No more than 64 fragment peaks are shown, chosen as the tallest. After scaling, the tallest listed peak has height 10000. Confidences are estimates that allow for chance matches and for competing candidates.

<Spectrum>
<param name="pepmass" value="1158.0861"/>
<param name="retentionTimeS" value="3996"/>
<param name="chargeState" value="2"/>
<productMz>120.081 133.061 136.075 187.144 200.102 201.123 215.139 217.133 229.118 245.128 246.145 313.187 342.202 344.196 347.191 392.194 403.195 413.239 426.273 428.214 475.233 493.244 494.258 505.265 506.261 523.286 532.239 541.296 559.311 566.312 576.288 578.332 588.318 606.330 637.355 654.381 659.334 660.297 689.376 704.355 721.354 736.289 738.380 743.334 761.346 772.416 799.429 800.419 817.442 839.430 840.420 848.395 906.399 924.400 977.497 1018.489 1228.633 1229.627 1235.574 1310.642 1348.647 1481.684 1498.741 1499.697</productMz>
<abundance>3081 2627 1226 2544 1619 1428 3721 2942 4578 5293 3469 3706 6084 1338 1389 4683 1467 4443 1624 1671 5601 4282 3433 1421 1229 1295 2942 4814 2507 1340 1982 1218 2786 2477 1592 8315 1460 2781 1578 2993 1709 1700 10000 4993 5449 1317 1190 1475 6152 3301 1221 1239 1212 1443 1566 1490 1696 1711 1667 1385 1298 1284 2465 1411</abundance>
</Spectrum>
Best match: DLLAQLYPSFAEGATPFFTLN (prob. 99%)
Modifications: none
Molecular formula: C110H159N23O32
Calculated monoisotopic mass: 2314.1522 Da
Error: +2.4 ppm
Bonds covered: 12 of 20
Peptide ends: one end was not made by the enzyme
Order not shown by the fragments: D1-L2, P8-A14, P16-F17
Peak annotations:
133.061	y1
246.145	y2
347.191	y3
494.258	y4
738.380	y6
839.430	y7
229.118	b2
342.202	b3
413.239	b4
541.296	b5
654.381	b6
817.442	b7
721.354	y6-NH3
1481.684	y14-NH3
523.286	b5-H2O
637.355	b6-NH3
799.429	b7-H2O
800.419	b7-NH3
201.123	a2
187.144	int(TL-CO)
200.102	int(AQ)
215.139	int(TL)
217.133	int(PF-CO)
245.128	int(PF)
313.187	int(LAQ)
392.194	int(PFF)
403.195	int(PSFA)
426.273	int(LLAQ)
493.244	int(TPFF)
532.239	int(PSFAE)
606.330	int(PFFTL)
120.081	Imm-F
136.075	Imm-Y

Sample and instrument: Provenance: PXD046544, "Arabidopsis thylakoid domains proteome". The sample under study is from Arabidopsis thaliana. Sample conditions: strain: Col-0; genotype: wild type; material: thylakoid stroma lamellae fraction. The protease used was trypsin. Tandem mass spectra were obtained on Q Exactive by means of HCD fragmentation.